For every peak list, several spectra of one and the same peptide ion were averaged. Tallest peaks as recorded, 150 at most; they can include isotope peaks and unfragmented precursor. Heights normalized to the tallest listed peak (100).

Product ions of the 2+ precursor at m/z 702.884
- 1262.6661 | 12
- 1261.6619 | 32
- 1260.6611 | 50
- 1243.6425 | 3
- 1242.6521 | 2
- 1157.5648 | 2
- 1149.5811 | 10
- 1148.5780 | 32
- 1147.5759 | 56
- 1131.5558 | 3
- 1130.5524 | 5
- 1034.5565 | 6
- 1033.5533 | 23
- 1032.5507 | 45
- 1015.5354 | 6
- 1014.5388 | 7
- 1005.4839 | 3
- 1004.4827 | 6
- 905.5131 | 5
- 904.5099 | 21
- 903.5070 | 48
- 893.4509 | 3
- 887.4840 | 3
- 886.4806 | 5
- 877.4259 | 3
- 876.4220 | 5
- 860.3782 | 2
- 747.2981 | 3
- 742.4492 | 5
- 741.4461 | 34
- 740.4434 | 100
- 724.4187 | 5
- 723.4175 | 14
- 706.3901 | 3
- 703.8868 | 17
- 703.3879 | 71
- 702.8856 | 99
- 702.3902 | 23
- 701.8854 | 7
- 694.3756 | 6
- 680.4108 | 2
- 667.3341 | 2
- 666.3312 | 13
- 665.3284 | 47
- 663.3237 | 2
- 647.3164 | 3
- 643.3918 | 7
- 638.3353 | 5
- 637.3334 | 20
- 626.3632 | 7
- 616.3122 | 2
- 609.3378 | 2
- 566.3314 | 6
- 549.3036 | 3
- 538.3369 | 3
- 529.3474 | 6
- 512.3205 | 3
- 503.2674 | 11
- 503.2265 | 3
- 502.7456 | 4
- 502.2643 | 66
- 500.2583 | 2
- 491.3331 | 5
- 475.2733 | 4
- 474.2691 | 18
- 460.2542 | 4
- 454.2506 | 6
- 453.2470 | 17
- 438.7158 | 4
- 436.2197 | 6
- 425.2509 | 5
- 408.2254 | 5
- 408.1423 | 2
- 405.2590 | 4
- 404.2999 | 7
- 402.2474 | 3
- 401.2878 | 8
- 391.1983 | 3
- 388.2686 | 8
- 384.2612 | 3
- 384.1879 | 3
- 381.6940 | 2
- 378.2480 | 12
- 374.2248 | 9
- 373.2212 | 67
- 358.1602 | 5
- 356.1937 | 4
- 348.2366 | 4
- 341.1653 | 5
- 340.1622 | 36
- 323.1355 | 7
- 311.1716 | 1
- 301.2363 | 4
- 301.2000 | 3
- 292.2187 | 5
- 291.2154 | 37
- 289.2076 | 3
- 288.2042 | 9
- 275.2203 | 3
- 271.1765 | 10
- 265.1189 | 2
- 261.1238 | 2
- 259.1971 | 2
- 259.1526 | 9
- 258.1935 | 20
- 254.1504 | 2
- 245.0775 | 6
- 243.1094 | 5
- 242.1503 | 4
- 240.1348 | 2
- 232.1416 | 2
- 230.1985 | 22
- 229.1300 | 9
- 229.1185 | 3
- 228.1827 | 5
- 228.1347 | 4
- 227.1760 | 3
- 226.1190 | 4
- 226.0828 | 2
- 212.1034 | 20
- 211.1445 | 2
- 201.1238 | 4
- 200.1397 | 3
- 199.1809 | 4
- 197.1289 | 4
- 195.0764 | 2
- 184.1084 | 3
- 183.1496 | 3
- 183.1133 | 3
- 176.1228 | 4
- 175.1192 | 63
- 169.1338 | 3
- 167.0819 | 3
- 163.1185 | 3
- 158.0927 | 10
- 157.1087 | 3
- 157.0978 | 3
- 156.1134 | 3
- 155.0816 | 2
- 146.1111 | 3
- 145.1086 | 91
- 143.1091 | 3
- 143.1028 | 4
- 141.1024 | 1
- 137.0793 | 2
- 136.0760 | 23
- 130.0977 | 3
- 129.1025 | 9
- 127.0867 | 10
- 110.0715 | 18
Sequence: [+144.1021]-IDEYPNQLLR
Est. probability: 99%
Calculated mass: 1403.7531 Da | Residues the ladder does not order: none
Interpreted peaks:
m/z 136.0760: immonium Y
m/z 137.0793: immonium Y M+1
m/z 145.1086: whole tag
m/z 146.1111: whole tag M+1
m/z 157.1087: y1-H2O
m/z 158.0927: y1-NH3
m/z 175.1192: y1
m/z 176.1228: y1 M+1
m/z 184.1084: PN-CO internal
m/z 199.1809: LL-CO internal
m/z 212.1034: PN internal
m/z 227.1760: LL internal
m/z 230.1985: a1
m/z 242.1503: QL internal
m/z 243.1094: NQ internal
m/z 245.0775: DE internal
m/z 258.1935: b1
m/z 259.1971: b1 M+1
m/z 261.1238: YP internal
m/z 271.1765: y2-NH3
m/z 288.2042: y2
m/z 289.2076: y2 M+1
m/z 340.1622: PNQ internal
m/z 341.1653: PNQ internal M+1
m/z 356.1937: NQL internal
m/z 373.2212: b2
m/z 374.2248: b2 M+1
m/z 384.2612: y3-NH3
m/z 401.2878: y3
m/z 408.1423: DEY internal
m/z 453.2470: PNQL internal
m/z 454.2506: PNQL internal M+1
m/z 474.2691: a3
m/z 475.2733: a3 M+1
m/z 502.2643: b3
m/z 503.2265: YPNQ internal
m/z 503.2674: b3 M+1
m/z 512.3205: y4-NH3
m/z 529.3474: y4
m/z 566.3314: PNQLL internal
m/z 626.3632: y5-NH3
m/z 637.3334: a4
m/z 638.3353: a4 M+1
m/z 643.3918: y5
m/z 647.3164: b4-H2O
m/z 665.3284: b4
m/z 666.3312: b4 M+1
m/z 667.3341: b4 M+2
m/z 694.3756: prec-NH3^2
m/z 702.8856: prec^2
m/z 703.3879: prec^2 M+1
m/z 703.8868: prec^2 M+2
m/z 723.4175: y6-NH3
m/z 724.4187: y6-NH3 M+1
m/z 740.4434: y6
m/z 741.4461: y6 M+1
m/z 742.4492: y6 M+2
m/z 876.4220: b6
m/z 877.4259: b6 M+1
m/z 886.4806: y7-NH3
m/z 887.4840: y7-NH3 M+1
m/z 903.5070: y7
m/z 904.5099: y7 M+1
m/z 905.5131: y7 M+2
m/z 1004.4827: b7
m/z 1005.4839: b7 M+1
m/z 1014.5388: y8-H2O
m/z 1015.5354: y8-H2O M+1
m/z 1032.5507: y8
m/z 1033.5533: y8 M+1
m/z 1034.5565: y8 M+2
m/z 1130.5524: y9-NH3
m/z 1131.5558: y9-NH3 M+1
m/z 1147.5759: y9
m/z 1148.5780: y9 M+1
m/z 1149.5811: y9 M+2

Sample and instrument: The sample was prepared from Plasmodium falciparum. Dissociation method: HCD.